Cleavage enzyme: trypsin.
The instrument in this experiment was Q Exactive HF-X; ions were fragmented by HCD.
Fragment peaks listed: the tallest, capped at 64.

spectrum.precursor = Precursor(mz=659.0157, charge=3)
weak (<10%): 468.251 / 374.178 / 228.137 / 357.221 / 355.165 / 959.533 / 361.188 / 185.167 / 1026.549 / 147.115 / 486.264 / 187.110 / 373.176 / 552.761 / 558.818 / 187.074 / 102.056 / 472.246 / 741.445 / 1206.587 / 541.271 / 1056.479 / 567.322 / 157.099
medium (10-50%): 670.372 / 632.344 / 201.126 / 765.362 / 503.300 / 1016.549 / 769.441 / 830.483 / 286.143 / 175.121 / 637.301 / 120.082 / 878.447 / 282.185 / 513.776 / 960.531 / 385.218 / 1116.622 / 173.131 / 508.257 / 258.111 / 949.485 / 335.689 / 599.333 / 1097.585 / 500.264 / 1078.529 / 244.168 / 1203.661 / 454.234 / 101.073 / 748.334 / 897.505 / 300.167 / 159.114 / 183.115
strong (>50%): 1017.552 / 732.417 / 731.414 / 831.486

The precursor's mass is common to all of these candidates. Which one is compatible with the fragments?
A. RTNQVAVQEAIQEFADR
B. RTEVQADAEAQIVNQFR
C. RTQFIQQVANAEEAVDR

Answer A: RTNQVAVQEAIQEFADR. Counting the matched b and y ions gives 19 for A, 2 for B and 1 for C.

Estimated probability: 0.99
Peak assignments: 175.12 [y1 +R], 361.19 [y3 +AD], 508.26 [y4 +F], 637.30 [y5 +E], 765.36 [y6 +Q], 878.45 [y7 +I], 949.49 [y8 +A], 1078.53 [y9 +E], 1206.59 [y10 +Q], 500.26 [b4], 599.33 [b5 +V], 300.17 [b5 2+], 670.37 [b6 +A], 335.69 [b6 2+], 769.44 [b7 +V], 897.51 [b8 +Q], 1026.55 [b9 +E], 513.78 [b9 2+], 1097.59 [b10 +A], 748.33 [y6-NH3], 374.18 [y6-H2O 2+], 741.45 [a7], 101.07 [imm Q], 102.06 [imm E], 120.08 [imm F]
Likely also present: LSVGEVVEGTVAR [z=2] - 201.13 [b2], 486.26 [b5], 503.30 [y5], 632.34 [y6], 731.41 [y7], 830.48 [y8], 959.53 [y9], 1016.55 [y10]